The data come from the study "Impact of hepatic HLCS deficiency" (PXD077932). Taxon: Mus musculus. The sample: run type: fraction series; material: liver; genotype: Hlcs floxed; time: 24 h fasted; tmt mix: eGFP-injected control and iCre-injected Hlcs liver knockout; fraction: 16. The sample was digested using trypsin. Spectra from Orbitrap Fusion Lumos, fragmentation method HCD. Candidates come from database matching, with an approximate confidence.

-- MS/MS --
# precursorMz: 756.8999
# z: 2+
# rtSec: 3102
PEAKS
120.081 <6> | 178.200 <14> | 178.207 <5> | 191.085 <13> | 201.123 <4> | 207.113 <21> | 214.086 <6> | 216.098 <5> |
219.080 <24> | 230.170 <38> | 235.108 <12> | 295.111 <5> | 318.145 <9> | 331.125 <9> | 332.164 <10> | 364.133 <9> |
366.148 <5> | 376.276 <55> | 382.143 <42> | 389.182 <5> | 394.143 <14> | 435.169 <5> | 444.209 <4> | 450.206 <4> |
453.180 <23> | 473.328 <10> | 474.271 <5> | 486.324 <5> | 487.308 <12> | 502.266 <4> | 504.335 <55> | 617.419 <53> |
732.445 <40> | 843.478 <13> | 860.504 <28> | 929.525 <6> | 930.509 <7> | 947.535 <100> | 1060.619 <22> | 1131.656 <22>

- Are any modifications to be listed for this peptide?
  Yes, namely oxidation on M3 and a TMT 6/10/11-plex tag on K11.

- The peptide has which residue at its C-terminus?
  K, lysine.

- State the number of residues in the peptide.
  Number of residues: 11.

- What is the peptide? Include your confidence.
  1. SFM[+15.9949]ALSQDIQK[+229.1629]: 99%

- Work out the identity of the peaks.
  120.081 → immonium F
191.085 → int(M[+15.9949]A-CO)
201.123 → int(LS)
207.113 → a2
216.098 → int(SQ)
219.080 → int(M[+15.9949]A)
230.170 → tag ion
235.108 → b2
295.111 → int(FM[+15.9949])
318.145 → b3-CH4SO
331.125 → int(SQD)
332.164 → int(M[+15.9949]AL)
364.133 → b3-H2O
366.148 → int(FM[+15.9949]A)
376.276 → y1
382.143 → b3
389.182 → b4-CH4SO
435.169 → b4-H2O
444.209 → int(LSQD)
453.180 → b4
474.271 → y6 2+
486.324 → y2-H2O
487.308 → y2-NH3
502.266 → b5-CH4SO
504.335 → y2
617.419 → y3
732.445 → y4
843.478 → y5-NH3
860.504 → y5
929.525 → y6-H2O
930.509 → y6-NH3
947.535 → y6
1060.619 → y7
1131.656 → y8

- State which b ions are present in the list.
  b2, b3 and b4.

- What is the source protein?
  Caprin-1 (Caprin1, Q60865), residues 113 to 123.